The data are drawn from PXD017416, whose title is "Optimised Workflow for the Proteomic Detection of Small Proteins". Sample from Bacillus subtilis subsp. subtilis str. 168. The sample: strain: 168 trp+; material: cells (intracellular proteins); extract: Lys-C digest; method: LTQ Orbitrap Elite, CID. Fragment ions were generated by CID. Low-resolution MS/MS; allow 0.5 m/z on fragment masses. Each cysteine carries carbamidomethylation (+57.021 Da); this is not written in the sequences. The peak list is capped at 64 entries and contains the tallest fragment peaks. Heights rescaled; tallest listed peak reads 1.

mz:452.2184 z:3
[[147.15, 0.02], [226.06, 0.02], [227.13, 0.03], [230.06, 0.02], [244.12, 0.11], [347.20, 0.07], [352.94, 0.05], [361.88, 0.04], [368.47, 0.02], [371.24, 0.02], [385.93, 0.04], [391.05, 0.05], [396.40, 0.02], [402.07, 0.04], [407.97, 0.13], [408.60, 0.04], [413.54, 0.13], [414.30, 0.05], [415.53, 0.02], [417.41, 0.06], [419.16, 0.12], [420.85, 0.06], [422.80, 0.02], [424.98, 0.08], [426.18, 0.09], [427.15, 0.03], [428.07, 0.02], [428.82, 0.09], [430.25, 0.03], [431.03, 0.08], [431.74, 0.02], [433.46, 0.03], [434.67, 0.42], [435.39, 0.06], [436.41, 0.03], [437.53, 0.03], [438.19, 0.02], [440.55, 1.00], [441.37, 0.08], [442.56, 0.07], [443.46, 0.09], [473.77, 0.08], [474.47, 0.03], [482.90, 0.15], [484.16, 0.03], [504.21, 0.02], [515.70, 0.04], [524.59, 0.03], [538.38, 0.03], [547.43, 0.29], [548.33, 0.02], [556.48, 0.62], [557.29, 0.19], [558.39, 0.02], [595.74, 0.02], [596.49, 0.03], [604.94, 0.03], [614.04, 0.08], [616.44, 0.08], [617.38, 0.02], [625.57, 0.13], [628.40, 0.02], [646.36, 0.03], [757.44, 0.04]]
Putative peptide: DQM(ox)IEHTISHK - high
Modified residues: oxidation on M3
Molecular formula: C56H91N17O20S
Calculated mass: 1353.6347 Da
Share of listed intensity explained: 26%
Bond coverage: 6 of 10
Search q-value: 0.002
Protein: DNA-directed RNA polymerase subunit omega (rpoZ, O35011)
Protein's organism: Bacillus subtilis
Neutral mass: 1353.633 Da
Peak labels:
[[147.15, 0.02] "y1", [226.06, 0.02] "b2-H2O", [227.13, 0.03] "?", [230.06, 0.02] "?", [244.12, 0.11] "b2", [347.20, 0.07] "?", [352.94, 0.05] "?", [361.88, 0.04] "y6^2", [368.47, 0.02] "?", [371.24, 0.02] "y3", [385.93, 0.04] "?", [391.05, 0.05] "b3", [396.40, 0.02] "?", [402.07, 0.04] "?", [407.97, 0.13] "?", [408.60, 0.04] "?", [413.54, 0.13] "?", [414.30, 0.05] "?", [415.53, 0.02] "?", [417.41, 0.06] "?", [419.16, 0.12] "?", [420.85, 0.06] "?", [422.80, 0.02] "?", [424.98, 0.08] "?", [426.18, 0.09] "y7^2", [427.15, 0.03] "?", [428.07, 0.02] "?", [428.82, 0.09] "?", [430.25, 0.03] "?", [431.03, 0.08] "?", [431.74, 0.02] "?", [433.46, 0.03] "?", [434.67, 0.42] "?", [435.39, 0.06] "?", [436.41, 0.03] "?", [437.53, 0.03] "?", [438.19, 0.02] "?", [440.55, 1.00] "?", [441.37, 0.08] "?", [442.56, 0.07] "?", [443.46, 0.09] "?", [473.77, 0.08] "?", [474.47, 0.03] "?", [482.90, 0.15] "y8^2", [484.16, 0.03] "?", [504.21, 0.02] "b4", [515.70, 0.04] "?", [524.59, 0.03] "?", [538.38, 0.03] "?", [547.43, 0.29] "y9-H2O^2", [548.33, 0.02] "?", [556.48, 0.62] "y9^2", [557.29, 0.19] "?", [558.39, 0.02] "?", [595.74, 0.02] "?", [596.49, 0.03] "?", [604.94, 0.03] "?", [614.04, 0.08] "?", [616.44, 0.08] "?", [617.38, 0.02] "?", [625.57, 0.13] "?", [628.40, 0.02] "?", [646.36, 0.03] "?", [757.44, 0.04] "?"]